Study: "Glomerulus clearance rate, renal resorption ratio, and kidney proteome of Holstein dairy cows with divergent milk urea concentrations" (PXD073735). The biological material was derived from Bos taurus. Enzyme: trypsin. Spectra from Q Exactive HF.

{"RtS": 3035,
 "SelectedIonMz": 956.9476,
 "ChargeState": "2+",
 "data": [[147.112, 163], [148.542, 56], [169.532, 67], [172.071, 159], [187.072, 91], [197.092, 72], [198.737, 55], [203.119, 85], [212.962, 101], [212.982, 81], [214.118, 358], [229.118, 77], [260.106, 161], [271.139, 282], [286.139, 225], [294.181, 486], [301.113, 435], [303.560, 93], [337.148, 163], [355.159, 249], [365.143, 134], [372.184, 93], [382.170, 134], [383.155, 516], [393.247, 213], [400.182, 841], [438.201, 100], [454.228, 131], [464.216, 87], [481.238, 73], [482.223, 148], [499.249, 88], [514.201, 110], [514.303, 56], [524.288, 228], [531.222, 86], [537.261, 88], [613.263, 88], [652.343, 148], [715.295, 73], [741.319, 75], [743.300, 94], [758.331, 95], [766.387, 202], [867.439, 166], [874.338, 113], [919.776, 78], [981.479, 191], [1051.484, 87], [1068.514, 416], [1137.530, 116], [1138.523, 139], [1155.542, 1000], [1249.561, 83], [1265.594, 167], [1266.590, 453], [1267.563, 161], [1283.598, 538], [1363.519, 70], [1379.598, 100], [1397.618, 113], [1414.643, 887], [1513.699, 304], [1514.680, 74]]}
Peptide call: VNGEVMQSSNTNQMVFK
Certainty: near certain, 98%
Also possible: none found
Modified residues: none
Molecular formula: C79H129N23O28S2
Calculated mass: 1911.8819 Da
Share of listed intensity explained: 79%
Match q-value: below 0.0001
Species: Bos taurus
Neutral mass: 1911.881 Da
Order not shown by the fragments: V1-N2
Peak identities: y1 (147.112) | NG internal (172.071) | GE internal (187.072) | b2-NH3 (197.092) | b2 (214.118) | EV internal (229.118) | MQ internal (260.106) | b3 (271.139) | GEV internal (286.139) | y2 (294.181) | NGE internal (301.113) | a4 (372.184) | b4-H2O (382.170) | b4-NH3 (383.155) | y3 (393.247) | b4 (400.182) | b5-H2O (481.238) | b5-NH3 (482.223) | b5 (499.249) | y4 (524.288) | b6-NH3 (613.263) | y5 (652.343) | b7-NH3 (741.319) | y6 (766.387) | y7 (867.439) | y8 (981.479) | y9-NH3 (1051.484) | y9 (1068.514) | y10-H2O (1137.530) | y10-NH3 (1138.523) | y10 (1155.542) | y11-H2O (1265.594) | y11-NH3 (1266.590) | y11 (1283.598) | y12-NH3 (1397.618) | y12 (1414.643) | y13 (1513.699)